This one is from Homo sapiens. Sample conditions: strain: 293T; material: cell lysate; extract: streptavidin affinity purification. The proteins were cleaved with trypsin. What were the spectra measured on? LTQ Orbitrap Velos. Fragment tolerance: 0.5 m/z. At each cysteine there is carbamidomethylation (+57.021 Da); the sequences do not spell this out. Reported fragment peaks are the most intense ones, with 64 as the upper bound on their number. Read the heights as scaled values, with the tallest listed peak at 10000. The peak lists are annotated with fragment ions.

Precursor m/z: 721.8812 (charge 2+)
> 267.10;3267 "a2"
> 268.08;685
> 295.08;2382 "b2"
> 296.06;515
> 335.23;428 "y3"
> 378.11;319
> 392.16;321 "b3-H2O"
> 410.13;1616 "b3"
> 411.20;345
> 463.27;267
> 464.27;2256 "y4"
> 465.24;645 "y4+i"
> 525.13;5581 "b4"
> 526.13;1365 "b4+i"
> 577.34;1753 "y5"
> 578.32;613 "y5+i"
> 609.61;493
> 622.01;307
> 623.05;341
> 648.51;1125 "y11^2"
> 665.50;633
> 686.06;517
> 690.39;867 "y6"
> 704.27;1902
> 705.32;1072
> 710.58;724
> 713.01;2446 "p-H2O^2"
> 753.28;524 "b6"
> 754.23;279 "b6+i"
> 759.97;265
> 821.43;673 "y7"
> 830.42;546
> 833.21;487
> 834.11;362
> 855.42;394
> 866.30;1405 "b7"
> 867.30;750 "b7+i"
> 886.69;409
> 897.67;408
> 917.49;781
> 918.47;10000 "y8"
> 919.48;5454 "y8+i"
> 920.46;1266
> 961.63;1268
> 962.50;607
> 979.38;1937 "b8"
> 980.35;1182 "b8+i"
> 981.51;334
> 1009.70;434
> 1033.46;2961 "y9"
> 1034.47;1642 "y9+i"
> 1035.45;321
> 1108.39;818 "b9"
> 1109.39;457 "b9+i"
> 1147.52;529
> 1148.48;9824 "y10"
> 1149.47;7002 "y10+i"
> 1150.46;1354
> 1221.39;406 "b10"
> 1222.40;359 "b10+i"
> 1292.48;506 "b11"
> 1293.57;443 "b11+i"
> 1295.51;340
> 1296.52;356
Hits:
  FFDDPMLLELAK(+4)	99%
Modified residues: a SILAC label on K12
Elemental formula: C68H99[2H]4N13O19S
Monoisotopic mass: 1441.7465 Da
Intensity explained: 79%
From protein: 116 kDa U5 small nuclear ribonucleoprotein component (EFTUD2, Q15029)
Order taken from the database: none